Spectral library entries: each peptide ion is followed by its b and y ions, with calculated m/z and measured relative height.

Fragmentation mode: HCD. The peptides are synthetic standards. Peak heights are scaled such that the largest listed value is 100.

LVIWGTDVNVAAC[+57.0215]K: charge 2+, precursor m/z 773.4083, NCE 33
147.113 9 y1
213.160 100 b2
307.143 25 y2
326.244 18 b3
378.181 24 y3
449.218 37 y4
512.323 7 b4
548.286 11 y5
569.345 2 b5
610.790 5 y11^2+
662.329 22 y6
670.392 1 b6
761.397 16 y7
785.419 1 b7
876.424 12 y8
977.472 14 y9
1034.494 63 y10
1220.573 37 y11
1333.657 10 y12

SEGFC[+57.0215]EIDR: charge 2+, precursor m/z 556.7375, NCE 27
175.119 8 y1
217.082 38 b2
274.103 18 b3
290.146 7 y2
346.655 9 y5^2+
403.230 10 y3
420.189 5 y6^2+
421.172 2 b4
448.700 3 y7^2+
513.221 2 y8^2+
532.273 18 y4
581.202 1 b5
692.303 53 y5
839.372 14 y6
896.393 100 y7
1025.436 1 y8

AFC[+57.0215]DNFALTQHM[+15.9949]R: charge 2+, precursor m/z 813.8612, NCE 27
175.119 12 y1
219.113 15 b2
322.154 24 y2
379.143 18 b3
459.213 42 y3
494.170 16 b4
567.280 31 y9^2+
587.272 36 y4
608.213 22 b5
624.793 11 y10^2+
688.320 91 y5
704.808 100 y11^2+
755.282 26 b6
778.343 26 y12^2+
801.404 67 y6
826.319 17 b7
872.441 99 y7
939.403 12 b8
1019.509 35 y8
1040.451 6 b9
1133.552 21 y9
1168.509 3 b10
1248.579 28 y10
1305.568 7 b11
1408.610 11 y11
1452.604 2 b12

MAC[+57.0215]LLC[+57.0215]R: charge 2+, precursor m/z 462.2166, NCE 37
175.119 45 y1
203.085 20 b2
335.150 35 y2
363.116 19 b3
448.234 81 y3
561.318 78 y4
721.348 100 y5
792.385 79 y6

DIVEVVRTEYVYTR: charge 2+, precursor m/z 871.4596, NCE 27
175.119 21 y1
229.118 17 b2
276.167 6 y2
328.187 11 b3
439.230 4 y3
457.229 9 b4
556.298 6 b5
643.349 24 y10^2+
701.362 17 y5
757.404 5 y12^2+
811.467 6 b7
813.946 100 y13^2+
931.452 13 y7
1041.557 21 b9
1303.689 13 b11
1466.753 5 b12
1567.800 10 b13

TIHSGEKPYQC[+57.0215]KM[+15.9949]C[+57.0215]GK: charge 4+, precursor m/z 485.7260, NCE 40
147.113 46 y1
204.134 67 y2
215.139 26 b2
352.198 68 b3
364.165 100 y3
511.200 66 y4
545.728 43 y8^2+
575.922 45 y14^3+
594.254 98 y9^2+
625.294 19 b6
639.295 20 y5
658.301 24 y10^2+
799.326 43 y6
863.379 38 y14^2+
1090.448 17 y8
1187.501 34 y9